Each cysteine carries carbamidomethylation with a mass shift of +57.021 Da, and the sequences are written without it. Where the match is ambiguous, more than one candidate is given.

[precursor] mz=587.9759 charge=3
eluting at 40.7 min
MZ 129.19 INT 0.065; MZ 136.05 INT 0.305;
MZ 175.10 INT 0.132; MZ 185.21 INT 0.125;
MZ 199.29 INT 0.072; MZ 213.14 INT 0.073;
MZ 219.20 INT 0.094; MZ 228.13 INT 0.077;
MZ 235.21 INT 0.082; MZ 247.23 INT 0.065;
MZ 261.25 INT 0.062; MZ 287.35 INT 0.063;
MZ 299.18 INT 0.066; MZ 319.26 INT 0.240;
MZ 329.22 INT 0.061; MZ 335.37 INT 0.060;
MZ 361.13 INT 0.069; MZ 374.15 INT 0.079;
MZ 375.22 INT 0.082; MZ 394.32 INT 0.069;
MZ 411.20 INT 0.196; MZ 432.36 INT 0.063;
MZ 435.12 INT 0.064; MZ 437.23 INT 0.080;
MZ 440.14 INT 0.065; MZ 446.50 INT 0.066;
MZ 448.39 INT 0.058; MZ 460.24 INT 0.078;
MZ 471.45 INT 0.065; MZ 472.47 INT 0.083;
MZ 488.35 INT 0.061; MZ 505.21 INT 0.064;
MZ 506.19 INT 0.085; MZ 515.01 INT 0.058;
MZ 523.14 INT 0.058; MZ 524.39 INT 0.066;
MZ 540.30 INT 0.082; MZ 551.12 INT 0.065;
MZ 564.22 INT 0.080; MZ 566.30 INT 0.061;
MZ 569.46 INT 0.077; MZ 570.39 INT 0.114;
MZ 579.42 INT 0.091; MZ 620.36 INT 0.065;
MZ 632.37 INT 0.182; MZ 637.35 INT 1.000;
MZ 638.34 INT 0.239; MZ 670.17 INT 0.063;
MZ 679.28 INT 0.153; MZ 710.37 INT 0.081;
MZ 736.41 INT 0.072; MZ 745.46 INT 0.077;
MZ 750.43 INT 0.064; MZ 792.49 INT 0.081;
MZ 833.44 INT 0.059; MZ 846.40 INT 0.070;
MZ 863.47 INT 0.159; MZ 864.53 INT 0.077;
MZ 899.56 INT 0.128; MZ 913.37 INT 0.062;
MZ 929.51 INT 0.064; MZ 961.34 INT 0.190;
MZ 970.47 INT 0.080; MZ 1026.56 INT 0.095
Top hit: LWHNQIAYVPEHVR
Conf.: 99%
Other candidates: none
Modified residues: none; Calculated monoisotopic mass: 1760.9111 Da; Intensity explained: 50%; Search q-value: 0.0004; Protein: Volume-regulated anion channel subunit LRRC8E (LRRC8E, Q6NSJ5); Residues: 637-650
Peak labels: Imm-Y at 136.05, y1+ at 175.10, b3++ at 219.20, y5++ at 319.26, y3+ at 411.20, b7++ at 432.36, b3+ at 437.23, y4+ at 540.30, y5-NH3+ at 620.36, y5+ at 637.35, y5+ 13C at 638.34, b5+ at 679.28, y6+ at 736.41, b6+ at 792.49, b7-NH3+ at 846.40, b7+ at 863.47, b7+ 13C at 864.53, y7+ at 899.56, y8+ at 970.47, b8+ at 1026.56

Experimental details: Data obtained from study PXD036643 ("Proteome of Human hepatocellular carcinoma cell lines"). Derived from Homo sapiens. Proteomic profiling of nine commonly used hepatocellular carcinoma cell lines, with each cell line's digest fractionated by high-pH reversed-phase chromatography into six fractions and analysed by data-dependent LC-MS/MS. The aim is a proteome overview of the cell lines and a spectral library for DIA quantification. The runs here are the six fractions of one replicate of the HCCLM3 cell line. Sample details: run type: fraction series; strain: HCCLM3; material: cultured cells; health: hepatocellular carcinoma; medium: DMEM with 10% fetal bovine serum; extract: whole-cell lysate tryptic peptides, high-pH reversed-phase fractionated; fraction: 6. The protease used was trypsin. Spectra were recorded on Q Exactive HF using HCD fragmentation. Fragment masses are of low resolution, good to about 0.5 m/z.